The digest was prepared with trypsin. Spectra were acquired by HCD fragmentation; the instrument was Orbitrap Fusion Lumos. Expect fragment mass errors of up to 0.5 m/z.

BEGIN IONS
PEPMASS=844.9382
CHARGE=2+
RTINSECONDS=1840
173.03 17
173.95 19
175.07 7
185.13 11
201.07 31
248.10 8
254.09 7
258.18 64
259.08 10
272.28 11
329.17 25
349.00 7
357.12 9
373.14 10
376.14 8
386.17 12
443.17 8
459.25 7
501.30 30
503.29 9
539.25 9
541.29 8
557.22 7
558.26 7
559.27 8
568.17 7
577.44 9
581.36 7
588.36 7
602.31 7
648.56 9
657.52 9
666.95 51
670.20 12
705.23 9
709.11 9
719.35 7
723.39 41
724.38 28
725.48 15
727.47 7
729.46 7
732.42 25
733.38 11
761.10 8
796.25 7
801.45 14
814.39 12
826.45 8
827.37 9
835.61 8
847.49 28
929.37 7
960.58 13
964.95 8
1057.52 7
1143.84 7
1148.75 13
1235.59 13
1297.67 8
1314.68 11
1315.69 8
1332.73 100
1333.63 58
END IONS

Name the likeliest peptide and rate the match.
* SLGVPSSTLDGSSPGVTK (0.99)

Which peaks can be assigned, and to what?
1332.73  y14
258.18  b3
1333.63  y14 isotope
666.95  y14(2+)
201.07  b2
501.30  y5
847.49  y9
329.17  a4 or y3-H2O
732.42  y8
173.03  a2
801.45  y17(2+)
1235.59  y13
960.58  y10
1148.75  y12
386.17  y4-H2O
733.38  y8 isotope
1314.68  y14-H2O or a15
357.12  b4
248.10  y2
541.29  b6
588.36  y6
729.46  b8

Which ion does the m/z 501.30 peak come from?
The peak at m/z 501.30 comes from y5, that is, the last 5 residues (PGVTK), charge 1+.

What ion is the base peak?
m/z 1332.73 is labelled y14, which refers to the last 14 residues (PSSTLDGSSPGVTK), charge 1+.

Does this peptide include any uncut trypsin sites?
There are none.